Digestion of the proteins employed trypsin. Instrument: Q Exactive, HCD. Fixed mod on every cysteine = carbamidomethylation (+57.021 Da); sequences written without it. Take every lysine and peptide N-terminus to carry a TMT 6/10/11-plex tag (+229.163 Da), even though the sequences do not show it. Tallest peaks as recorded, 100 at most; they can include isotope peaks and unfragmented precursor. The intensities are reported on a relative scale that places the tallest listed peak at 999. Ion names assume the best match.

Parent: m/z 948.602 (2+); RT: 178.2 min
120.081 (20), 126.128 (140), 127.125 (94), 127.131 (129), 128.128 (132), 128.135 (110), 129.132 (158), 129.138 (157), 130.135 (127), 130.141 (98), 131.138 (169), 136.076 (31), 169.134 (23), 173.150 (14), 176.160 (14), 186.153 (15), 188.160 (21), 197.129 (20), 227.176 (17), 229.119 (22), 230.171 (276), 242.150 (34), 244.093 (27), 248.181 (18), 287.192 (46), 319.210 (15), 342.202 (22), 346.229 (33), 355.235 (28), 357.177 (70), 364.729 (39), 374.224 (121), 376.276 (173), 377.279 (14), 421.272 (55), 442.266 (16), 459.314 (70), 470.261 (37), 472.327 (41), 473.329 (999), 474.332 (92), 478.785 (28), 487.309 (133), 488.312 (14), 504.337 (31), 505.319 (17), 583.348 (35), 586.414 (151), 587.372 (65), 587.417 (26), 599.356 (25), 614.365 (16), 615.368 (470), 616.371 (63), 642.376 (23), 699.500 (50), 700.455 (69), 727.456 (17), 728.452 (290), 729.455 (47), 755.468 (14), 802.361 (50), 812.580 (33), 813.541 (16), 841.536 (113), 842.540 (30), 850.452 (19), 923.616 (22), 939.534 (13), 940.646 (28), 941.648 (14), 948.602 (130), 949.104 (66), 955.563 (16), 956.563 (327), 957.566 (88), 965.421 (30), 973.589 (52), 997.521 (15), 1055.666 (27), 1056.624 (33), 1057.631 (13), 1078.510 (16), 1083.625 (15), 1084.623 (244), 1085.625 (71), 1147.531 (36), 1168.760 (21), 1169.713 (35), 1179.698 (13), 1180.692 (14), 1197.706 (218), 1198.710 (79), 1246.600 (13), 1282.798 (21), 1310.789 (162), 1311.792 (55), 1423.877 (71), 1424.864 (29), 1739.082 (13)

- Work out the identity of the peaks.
  - 126.128: tag reporter
- 127.125: tag reporter
- 127.131: tag reporter
- 128.128: tag reporter
- 128.135: tag reporter
- 129.132: tag reporter
- 129.138: tag reporter
- 130.135: tag reporter
- 130.141: tag reporter
- 131.138: tag reporter
- 227.176: internal-IL
- 229.119: internal-LD
- 230.171: cleaved tag
- 242.150: internal-LQ
- 244.093: internal-DQ
- 287.192: b1
- 342.202: internal-ILD
- 346.229: a2
- 355.235: internal-LQI
- 357.177: internal-LDQ
- 374.224: b2
- 376.276: y1
- 377.279: y1 iso1
- 442.266: internal-SLQI
- 459.314: a3
- 470.261: internal-QILD
- 473.329: y2
- 474.332: y2 iso1
- 487.309: b3
- 488.312: b3 iso1
- 586.414: y3
- 587.372: a4
- 587.417: y3 iso1
- 615.368: b4
- 616.371: b4 iso1
- 699.500: y4
- 700.455: a5
- 728.452: b5
- 729.455: b5 iso1
- 812.580: y5
- 813.541: a6
- 841.536: b6
- 842.540: b6 iso1
- 923.616: y6-NH3
- 939.534: b7-NH3
- 940.646: y6
- 941.648: y6 iso1
- 948.602: p^2
- 949.104: p^2 iso1
- 956.563: b7
- 957.566: b7 iso1
- 1055.666: y7
- 1056.624: a8
- 1057.631: a8 iso1
- 1084.623: b8
- 1085.625: b8 iso1
- 1168.760: y8
- 1169.713: a9
- 1179.698: b9-H2O
- 1180.692: b9-H2O iso1
- 1197.706: b9
- 1198.710: b9 iso1
- 1282.798: a10
- 1310.789: b10
- 1311.792: b10 iso1
- 1423.877: b11

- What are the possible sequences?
  GSLQILDQLLLPK - 99%